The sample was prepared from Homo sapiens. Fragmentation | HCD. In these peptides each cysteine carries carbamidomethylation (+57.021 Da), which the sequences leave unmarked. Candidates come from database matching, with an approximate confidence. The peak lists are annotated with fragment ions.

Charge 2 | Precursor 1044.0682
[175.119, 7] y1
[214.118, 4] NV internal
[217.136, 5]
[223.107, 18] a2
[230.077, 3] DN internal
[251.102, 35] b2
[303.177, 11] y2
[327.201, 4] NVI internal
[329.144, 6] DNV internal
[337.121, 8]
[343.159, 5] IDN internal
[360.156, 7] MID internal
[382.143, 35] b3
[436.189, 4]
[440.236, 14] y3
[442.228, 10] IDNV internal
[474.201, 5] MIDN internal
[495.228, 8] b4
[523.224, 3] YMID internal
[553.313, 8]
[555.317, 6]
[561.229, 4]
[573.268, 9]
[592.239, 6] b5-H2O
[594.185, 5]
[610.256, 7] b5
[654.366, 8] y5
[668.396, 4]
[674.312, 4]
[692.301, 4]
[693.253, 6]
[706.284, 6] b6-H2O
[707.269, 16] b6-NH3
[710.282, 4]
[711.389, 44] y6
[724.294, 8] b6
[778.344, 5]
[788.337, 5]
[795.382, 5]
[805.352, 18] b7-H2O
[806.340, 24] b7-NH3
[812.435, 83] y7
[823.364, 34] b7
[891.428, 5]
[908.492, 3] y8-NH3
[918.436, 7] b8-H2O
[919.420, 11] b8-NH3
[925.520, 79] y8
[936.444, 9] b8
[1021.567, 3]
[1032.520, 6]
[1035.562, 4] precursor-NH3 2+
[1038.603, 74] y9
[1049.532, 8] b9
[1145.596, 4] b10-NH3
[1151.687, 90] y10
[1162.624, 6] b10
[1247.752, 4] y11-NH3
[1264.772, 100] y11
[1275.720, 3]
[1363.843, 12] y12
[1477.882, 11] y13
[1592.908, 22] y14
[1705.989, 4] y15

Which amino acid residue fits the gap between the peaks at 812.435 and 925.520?
The gap is 113.085, which matches leucine or isoleucine (L/I), residue mass 113.084.

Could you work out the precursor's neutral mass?
The neutral mass is 2086.122 Da, from (m/z − 1.00728) × 2.

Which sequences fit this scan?
SYMIDNVILLITGTLHQR (very strong, 99%)

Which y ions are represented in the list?
y1, y2, y3, y5, y6, y7, y8, y9, y10, y11, y12, y13, y14 and y15.

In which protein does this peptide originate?
V-type proton ATPase subunit d 1 (ATP6V0D1, P61421), residues 103 to 120.

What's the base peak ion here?
At m/z 1264.772: y11, corresponding to the last 11 residues (ILLITGTLHQR), charge 1+.